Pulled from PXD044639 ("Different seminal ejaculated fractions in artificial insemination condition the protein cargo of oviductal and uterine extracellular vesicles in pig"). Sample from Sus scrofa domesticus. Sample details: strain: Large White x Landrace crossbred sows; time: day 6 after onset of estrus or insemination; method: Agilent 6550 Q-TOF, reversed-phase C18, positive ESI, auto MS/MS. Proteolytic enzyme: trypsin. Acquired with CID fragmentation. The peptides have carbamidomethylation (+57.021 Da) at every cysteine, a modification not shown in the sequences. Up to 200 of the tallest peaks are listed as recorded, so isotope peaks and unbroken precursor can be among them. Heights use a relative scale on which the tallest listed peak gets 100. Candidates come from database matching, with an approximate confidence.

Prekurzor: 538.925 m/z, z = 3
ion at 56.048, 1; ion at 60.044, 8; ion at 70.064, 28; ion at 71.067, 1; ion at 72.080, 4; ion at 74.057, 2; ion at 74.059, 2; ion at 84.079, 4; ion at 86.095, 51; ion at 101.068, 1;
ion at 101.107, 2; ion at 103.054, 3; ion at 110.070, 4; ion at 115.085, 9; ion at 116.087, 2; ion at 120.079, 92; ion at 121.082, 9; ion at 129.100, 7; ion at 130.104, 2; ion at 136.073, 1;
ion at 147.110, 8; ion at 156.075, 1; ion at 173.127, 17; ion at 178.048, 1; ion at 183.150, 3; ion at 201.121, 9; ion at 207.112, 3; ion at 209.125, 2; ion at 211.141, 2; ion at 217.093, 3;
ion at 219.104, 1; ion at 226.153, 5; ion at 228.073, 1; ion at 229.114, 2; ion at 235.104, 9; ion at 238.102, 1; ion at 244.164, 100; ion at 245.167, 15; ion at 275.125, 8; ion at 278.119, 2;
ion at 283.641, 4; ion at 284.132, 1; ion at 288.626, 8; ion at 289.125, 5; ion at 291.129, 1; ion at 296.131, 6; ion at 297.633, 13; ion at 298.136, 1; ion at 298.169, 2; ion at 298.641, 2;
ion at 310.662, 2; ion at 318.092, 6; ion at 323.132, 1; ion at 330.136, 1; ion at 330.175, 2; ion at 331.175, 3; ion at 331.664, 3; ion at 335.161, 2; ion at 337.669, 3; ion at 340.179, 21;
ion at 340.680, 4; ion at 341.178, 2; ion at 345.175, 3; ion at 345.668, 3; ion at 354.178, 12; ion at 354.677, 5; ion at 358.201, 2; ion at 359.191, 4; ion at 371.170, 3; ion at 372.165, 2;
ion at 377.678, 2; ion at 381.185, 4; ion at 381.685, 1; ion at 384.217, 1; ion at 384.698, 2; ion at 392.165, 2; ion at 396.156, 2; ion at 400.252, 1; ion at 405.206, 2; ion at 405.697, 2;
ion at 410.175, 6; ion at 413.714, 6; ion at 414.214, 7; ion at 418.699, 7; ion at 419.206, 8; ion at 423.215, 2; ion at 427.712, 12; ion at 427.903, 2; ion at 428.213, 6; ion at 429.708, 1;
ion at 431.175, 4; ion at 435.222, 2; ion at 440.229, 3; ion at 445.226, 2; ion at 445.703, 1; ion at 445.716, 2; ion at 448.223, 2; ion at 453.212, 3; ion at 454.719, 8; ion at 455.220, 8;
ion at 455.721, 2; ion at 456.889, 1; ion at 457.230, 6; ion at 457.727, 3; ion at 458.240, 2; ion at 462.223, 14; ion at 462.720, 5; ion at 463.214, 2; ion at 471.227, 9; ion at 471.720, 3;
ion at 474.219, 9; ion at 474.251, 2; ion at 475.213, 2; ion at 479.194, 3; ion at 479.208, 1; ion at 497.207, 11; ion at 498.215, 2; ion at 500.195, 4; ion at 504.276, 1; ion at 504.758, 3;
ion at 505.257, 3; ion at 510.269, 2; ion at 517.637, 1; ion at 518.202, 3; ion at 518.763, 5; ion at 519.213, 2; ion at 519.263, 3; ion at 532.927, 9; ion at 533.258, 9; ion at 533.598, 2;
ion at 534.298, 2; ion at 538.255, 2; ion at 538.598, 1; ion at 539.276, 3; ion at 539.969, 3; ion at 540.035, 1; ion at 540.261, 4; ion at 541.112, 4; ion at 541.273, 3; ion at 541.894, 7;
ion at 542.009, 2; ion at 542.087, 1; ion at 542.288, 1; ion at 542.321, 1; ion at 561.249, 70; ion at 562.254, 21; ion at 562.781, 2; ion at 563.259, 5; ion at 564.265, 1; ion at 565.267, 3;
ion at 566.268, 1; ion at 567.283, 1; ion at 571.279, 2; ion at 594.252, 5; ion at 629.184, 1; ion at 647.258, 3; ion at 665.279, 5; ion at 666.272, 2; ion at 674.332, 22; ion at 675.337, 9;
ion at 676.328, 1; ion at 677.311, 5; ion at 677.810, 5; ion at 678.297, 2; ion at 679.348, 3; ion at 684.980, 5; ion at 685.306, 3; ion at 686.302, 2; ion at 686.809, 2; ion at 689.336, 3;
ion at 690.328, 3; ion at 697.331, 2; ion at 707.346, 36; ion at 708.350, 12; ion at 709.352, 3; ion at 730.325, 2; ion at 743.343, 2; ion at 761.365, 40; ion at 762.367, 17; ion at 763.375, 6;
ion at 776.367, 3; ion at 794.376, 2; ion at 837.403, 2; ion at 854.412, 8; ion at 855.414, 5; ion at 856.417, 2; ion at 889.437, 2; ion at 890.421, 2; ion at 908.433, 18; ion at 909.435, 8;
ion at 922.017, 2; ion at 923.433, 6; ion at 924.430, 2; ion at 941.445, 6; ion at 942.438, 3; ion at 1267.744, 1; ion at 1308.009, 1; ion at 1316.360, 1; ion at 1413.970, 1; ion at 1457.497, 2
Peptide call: TGHNSPLFSLSDDPK
Probability correct: 99%
Molecular formula: C70H107N19O25 | Calculated mass: 1613.7686 Da | Explained intensity: 76% | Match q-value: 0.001
Annotated peaks:
m/z 60.044: immonium S
m/z 70.064: immonium P
m/z 71.067: immonium P+i
m/z 74.059: y1²⁺
m/z 86.095: immonium L/I
m/z 101.107: immonium K
m/z 110.070: immonium H
m/z 120.079: immonium F
m/z 121.082: immonium F+i
m/z 129.100: y1-H2O
m/z 130.104: y1-H2O+i
m/z 147.110: y1
m/z 173.127: SL-CO internal
m/z 201.121: SL internal
m/z 207.112: FS-CO internal
m/z 226.153: y2-H2O
m/z 235.104: FS internal
m/z 244.164: y2
m/z 245.167: y2+i
m/z 278.119: b3-H2O
m/z 288.626: b6-H2O²⁺
m/z 289.125: b6-H2O²⁺+i
m/z 296.131: b3
m/z 297.633: b6²⁺
m/z 298.136: b6²⁺+i
m/z 318.092: SDD internal
m/z 337.669: y6²⁺
m/z 341.178: y3-H2O
m/z 345.175: b7-H2O²⁺
m/z 345.668: b7-NH3²⁺
m/z 354.178: b7²⁺
m/z 354.677: b7²⁺+i
m/z 359.191: y3
m/z 381.185: y7²⁺
m/z 381.685: y7²⁺+i
m/z 392.165: b4-H2O
m/z 410.175: b4
m/z 418.699: b8-H2O²⁺
m/z 427.712: b8²⁺
m/z 428.213: b8²⁺+i
m/z 431.175: LSDD internal
m/z 435.222: FSLS internal
m/z 445.716: y8-H2O²⁺
m/z 454.719: y8²⁺
m/z 455.220: y8²⁺+i
m/z 455.721: y8²⁺+2i
m/z 462.223: b9-H2O²⁺
m/z 462.720: b9-H2O²⁺+i
m/z 471.227: b9²⁺
m/z 474.219: y4
m/z 479.194: b5-H2O
m/z 497.207: b5
m/z 498.215: b5+i
m/z 518.763: b10-H2O²⁺
m/z 519.263: b10-H2O²⁺+i
m/z 532.927: prec-H2O³⁺
m/z 533.258: prec-H2O³⁺+i
m/z 533.598: prec-H2O³⁺+2i
m/z 561.249: y5
m/z 562.254: y5+i
m/z 563.259: y5+2i
m/z 564.265: y5+3i
m/z 566.268: a6
m/z 571.279: b11²⁺
m/z 594.252: b6
m/z 674.332: y6
m/z 675.337: y6+i
m/z 677.311: b13-H2O²⁺
m/z 677.810: b13-H2O²⁺+i
m/z 679.348: a7
m/z 689.336: b7-H2O
m/z 690.328: b7-NH3
m/z 707.346: b7
m/z 708.350: b7+i
m/z 709.352: b7+2i
m/z 743.343: y7-H2O
m/z 761.365: y7
m/z 762.367: y7+i
m/z 763.375: y7+2i
m/z 854.412: b8
m/z 855.414: b8+i
m/z 856.417: b8+2i
m/z 890.421: y8-H2O
m/z 908.433: y8
m/z 909.435: y8+i
m/z 923.433: b9-H2O
m/z 924.430: b9-H2O+i
m/z 941.445: b9